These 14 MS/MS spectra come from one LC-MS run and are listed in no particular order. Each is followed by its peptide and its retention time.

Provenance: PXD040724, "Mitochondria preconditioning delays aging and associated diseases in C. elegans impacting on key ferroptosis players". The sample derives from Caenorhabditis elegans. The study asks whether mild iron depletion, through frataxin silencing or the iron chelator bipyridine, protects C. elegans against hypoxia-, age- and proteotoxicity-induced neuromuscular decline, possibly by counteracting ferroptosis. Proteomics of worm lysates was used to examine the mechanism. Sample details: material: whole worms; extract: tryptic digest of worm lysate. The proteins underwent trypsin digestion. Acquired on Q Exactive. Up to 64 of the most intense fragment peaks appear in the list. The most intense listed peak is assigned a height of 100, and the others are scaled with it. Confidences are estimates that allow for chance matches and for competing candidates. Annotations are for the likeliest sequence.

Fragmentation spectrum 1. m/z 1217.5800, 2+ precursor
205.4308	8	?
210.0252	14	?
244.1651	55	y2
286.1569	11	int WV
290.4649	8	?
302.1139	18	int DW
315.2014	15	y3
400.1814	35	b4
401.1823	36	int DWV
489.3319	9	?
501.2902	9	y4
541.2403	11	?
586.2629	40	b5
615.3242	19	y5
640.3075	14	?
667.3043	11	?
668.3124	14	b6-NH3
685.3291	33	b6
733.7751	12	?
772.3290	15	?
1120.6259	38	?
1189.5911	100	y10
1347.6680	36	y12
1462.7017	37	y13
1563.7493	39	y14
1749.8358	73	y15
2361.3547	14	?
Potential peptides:
1) VGQDWVWTDGTPSNYINWAPK (0.99)
Retention time: 153.5 min

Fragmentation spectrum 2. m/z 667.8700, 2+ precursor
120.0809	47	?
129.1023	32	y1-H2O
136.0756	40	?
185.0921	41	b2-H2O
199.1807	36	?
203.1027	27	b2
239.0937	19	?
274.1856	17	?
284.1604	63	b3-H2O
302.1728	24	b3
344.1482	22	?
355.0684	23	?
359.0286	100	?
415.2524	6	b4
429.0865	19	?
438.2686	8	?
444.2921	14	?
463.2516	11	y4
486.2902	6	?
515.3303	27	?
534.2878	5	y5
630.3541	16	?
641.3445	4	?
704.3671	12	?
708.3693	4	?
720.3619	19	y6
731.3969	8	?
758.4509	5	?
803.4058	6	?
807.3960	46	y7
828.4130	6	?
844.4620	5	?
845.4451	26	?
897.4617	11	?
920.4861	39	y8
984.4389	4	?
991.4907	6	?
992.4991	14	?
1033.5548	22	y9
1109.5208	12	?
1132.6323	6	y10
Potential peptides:
1) TTVLLSWATSQK (0.99)
Retention time: 106.4 min

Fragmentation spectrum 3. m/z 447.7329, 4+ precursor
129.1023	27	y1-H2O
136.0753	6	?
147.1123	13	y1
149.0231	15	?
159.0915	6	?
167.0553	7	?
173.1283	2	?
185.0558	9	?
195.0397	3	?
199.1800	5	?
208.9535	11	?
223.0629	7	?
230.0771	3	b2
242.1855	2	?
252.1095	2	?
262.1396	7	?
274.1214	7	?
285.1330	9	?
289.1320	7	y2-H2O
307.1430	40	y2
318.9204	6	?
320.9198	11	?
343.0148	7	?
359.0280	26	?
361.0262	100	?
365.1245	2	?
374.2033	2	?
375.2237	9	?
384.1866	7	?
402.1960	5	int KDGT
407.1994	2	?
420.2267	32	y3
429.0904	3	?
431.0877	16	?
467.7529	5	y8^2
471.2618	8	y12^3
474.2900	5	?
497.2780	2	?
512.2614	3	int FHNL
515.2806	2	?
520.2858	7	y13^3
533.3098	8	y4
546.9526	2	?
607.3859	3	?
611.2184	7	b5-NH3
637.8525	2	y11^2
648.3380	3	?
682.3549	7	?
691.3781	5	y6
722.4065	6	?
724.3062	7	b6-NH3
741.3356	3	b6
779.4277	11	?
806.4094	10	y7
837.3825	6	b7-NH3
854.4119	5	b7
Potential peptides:
1) DNFHNLLKDGTLLC[Carbamidomethyl]K (0.99)
Retention time: 96.4 min

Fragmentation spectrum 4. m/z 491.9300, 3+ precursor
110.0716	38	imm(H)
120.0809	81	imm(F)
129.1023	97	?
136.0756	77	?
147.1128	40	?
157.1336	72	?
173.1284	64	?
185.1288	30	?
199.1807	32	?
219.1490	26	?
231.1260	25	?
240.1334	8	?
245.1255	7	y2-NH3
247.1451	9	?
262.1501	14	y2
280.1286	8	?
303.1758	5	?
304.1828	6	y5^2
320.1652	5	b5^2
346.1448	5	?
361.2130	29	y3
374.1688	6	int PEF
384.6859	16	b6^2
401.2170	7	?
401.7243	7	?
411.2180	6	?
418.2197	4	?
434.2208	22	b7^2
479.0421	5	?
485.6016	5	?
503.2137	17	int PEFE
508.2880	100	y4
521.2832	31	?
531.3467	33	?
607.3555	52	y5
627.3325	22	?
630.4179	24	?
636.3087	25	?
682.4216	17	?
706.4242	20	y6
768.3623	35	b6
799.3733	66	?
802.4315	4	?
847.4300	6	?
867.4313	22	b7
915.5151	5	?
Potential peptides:
1) KHPEFEVVFVSR (0.90)
Retention time: 70.0 min

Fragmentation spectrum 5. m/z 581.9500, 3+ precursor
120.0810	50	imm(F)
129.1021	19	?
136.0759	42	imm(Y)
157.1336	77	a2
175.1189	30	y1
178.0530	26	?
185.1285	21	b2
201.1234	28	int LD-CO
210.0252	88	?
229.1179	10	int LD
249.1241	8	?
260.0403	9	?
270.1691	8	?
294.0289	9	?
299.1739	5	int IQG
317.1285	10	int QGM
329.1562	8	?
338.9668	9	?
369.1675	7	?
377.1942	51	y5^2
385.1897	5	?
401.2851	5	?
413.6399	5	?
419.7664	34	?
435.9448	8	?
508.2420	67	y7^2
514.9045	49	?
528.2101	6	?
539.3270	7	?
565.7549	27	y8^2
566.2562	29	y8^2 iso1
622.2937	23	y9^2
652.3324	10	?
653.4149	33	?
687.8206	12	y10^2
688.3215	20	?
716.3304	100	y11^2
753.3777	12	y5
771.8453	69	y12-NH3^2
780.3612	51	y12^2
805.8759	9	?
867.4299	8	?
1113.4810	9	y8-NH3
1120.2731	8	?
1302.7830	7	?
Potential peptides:
1) AIQGMLDFDYVC[Carbamidomethyl]RR (0.99)
Retention time: 106.7 min

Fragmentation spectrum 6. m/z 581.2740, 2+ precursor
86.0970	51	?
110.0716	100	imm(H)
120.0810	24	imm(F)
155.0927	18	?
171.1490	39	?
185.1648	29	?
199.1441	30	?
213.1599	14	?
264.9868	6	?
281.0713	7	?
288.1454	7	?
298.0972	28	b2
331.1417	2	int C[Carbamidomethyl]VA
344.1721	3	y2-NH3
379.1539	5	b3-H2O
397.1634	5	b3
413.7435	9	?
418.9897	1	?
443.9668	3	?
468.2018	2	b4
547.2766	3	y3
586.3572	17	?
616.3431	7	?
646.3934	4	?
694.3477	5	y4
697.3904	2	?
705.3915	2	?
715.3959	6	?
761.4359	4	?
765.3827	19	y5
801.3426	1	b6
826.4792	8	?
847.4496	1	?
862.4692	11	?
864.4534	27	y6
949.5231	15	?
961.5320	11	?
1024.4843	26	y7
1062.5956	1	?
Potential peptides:
1) HC[Carbamidomethyl]VAFWWR (0.99)
Retention time: 88.3 min

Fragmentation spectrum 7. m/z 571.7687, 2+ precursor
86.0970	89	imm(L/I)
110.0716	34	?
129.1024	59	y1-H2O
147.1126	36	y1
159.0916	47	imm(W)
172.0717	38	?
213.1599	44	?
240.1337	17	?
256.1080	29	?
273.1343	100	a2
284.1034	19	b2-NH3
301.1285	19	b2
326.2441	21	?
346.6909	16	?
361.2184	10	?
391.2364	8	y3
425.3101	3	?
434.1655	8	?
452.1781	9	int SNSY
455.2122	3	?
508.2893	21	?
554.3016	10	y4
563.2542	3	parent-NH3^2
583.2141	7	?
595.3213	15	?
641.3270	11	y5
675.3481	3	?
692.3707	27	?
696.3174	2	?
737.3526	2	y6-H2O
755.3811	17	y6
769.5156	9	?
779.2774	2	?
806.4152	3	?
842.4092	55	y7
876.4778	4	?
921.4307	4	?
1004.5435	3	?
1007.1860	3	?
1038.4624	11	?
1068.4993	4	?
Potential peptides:
1) NWSNSYMIK (0.99)
Retention time: 72.2 min

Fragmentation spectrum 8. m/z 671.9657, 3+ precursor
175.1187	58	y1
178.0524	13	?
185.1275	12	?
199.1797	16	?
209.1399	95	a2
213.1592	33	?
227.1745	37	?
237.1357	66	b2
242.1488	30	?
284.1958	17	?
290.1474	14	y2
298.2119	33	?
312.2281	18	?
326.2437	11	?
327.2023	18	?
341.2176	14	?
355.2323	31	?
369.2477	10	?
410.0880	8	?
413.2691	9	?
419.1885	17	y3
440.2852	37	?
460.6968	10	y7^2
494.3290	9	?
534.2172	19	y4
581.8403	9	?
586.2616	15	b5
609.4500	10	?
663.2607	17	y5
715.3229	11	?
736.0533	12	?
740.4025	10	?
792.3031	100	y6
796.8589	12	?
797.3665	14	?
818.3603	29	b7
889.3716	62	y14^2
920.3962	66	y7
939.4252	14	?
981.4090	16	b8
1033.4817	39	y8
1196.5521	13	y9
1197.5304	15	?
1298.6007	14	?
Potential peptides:
1) HVADYMTYLKEEDEDR (0.99)
Retention time: 78.0 min

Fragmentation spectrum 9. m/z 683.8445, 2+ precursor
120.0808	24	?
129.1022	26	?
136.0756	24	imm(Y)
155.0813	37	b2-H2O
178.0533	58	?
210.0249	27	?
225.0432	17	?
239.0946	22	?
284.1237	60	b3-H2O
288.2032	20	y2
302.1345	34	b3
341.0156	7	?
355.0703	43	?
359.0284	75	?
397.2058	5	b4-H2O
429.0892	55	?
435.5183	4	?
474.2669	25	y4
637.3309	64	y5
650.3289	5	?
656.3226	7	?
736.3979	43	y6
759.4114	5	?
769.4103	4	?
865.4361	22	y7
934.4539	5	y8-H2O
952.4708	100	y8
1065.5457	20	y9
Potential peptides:
1) ATELSEVYGEIR (0.99)
Retention time: 93.3 min

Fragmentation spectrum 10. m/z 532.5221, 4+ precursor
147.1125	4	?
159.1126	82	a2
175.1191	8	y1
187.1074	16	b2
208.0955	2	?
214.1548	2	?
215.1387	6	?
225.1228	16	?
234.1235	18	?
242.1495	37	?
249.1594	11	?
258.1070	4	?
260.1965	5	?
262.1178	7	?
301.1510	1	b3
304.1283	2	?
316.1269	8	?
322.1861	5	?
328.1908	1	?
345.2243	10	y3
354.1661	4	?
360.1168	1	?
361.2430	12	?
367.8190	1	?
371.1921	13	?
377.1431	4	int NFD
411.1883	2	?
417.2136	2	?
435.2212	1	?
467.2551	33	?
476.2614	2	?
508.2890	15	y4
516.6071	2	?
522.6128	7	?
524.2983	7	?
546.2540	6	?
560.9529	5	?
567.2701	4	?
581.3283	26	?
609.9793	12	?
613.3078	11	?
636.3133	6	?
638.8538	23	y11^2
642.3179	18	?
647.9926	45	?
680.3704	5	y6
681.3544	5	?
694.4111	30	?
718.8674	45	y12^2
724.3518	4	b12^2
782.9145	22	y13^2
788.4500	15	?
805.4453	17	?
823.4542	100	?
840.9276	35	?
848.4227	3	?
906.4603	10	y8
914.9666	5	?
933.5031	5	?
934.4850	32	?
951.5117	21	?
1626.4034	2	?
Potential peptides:
1) SVNFDKC[Carbamidomethyl]ITRPETAYGLR (0.99)
Retention time: 74.4 min

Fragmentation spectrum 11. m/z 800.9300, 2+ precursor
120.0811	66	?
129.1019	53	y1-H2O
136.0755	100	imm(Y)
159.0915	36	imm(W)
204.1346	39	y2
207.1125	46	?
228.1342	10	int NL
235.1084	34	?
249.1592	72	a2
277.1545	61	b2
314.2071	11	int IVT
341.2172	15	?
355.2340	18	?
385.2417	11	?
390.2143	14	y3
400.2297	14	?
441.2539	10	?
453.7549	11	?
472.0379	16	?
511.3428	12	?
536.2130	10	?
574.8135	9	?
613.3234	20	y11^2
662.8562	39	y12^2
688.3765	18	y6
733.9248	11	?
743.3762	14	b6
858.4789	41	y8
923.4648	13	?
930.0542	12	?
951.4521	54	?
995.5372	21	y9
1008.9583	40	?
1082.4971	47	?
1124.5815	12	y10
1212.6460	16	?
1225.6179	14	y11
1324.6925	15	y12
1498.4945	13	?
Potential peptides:
1) YIVTEHGIANLWGK (0.99)
Retention time: 101.1 min

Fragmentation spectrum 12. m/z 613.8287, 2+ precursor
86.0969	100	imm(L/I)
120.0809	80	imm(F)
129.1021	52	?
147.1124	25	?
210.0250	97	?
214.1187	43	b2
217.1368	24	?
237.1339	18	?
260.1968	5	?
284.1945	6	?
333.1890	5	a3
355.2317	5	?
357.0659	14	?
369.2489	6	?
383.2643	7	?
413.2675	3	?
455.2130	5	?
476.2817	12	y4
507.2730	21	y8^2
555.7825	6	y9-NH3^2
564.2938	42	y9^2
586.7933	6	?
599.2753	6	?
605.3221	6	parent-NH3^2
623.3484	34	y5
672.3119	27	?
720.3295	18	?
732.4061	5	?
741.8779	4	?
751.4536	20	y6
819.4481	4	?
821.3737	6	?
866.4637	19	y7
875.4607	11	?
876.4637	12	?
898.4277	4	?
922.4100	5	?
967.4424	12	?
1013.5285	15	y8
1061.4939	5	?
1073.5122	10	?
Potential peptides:
1) VNFDKFTSLR (0.99)
Retention time: 76.9 min

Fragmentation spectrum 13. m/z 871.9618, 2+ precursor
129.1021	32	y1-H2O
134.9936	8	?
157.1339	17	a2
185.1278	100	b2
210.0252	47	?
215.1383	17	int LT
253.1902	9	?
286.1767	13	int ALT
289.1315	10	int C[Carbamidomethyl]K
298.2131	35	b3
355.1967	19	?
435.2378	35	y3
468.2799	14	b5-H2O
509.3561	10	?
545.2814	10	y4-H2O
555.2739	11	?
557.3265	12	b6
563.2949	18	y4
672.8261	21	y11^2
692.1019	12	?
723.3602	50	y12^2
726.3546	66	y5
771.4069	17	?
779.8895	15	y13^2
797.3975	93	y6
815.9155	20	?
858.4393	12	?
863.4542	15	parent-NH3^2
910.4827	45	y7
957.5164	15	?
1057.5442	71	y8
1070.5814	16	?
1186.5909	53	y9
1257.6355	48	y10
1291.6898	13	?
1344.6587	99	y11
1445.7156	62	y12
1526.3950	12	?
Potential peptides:
1) IALTSAEFLAYQC[Carbamidomethyl]KK (0.99)
Retention time: 94.1 min

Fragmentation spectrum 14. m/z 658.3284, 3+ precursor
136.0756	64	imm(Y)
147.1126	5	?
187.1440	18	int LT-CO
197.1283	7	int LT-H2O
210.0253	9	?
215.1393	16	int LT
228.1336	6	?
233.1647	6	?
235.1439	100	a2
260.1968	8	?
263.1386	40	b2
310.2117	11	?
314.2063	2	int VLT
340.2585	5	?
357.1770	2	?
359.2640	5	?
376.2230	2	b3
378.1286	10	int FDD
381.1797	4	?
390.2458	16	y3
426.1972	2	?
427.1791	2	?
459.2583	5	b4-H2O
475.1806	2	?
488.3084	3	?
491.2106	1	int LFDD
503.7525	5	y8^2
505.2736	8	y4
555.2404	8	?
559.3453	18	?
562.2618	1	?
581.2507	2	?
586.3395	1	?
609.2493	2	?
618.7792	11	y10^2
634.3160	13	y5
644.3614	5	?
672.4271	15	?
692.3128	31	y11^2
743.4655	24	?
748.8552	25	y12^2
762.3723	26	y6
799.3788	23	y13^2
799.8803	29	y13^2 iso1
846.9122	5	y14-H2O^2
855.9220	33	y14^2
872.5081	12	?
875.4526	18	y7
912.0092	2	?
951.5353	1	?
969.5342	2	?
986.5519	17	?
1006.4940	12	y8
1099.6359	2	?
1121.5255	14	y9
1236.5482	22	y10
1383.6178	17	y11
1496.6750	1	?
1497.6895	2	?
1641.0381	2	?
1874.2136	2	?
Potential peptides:
1) YVLTLFDDMLQEDKSR (0.99)
Apparently also in the isolation window: ESLNEAIAEVLK (2+, m/z 658.36): y1 147.1126, y2 260.1968, y3 359.2640, y4 488.3084, y5 559.3453, y6 672.4271, y7 743.4655, y8 872.5081, y9 986.5519, y10 1099.6359
Retention time: 144.3 min